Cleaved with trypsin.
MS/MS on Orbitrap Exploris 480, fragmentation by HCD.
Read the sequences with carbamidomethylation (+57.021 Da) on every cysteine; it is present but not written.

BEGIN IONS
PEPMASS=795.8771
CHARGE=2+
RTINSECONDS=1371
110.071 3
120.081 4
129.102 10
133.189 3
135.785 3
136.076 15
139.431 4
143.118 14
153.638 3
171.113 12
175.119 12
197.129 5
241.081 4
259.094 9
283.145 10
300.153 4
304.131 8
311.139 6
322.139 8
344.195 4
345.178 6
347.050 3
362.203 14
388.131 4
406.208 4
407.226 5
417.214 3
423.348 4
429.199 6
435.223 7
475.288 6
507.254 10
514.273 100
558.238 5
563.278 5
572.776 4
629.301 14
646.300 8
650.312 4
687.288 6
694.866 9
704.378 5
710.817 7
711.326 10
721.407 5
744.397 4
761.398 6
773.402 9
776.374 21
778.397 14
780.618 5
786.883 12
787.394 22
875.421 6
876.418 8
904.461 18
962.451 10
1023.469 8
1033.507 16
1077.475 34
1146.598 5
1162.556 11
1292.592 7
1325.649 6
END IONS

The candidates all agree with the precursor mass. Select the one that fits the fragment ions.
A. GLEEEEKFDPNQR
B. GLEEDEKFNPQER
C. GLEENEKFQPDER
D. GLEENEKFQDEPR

Answer: A

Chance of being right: 0.99
Explained peaks:
- y1, 175.119
- y3, 417.214
- y4, 514.273
- y5, 629.301
- y6, 776.374
- y7, 904.461
- y8, 1033.507
- y9, 1162.556
- y10^2+, 646.300
- y11^2+, 710.817
- b2, 171.113
- b3, 300.153
- b4, 429.199
- b5, 558.238
- b6, 687.288
- b8, 962.451
- b9, 1077.475
- y9-H2O^2+, 572.776
- a2, 143.118
- precursor-H2O^2+, 786.883
- int(EE-H2O), 241.081
- int(EE), 259.094
- imm. F, 120.081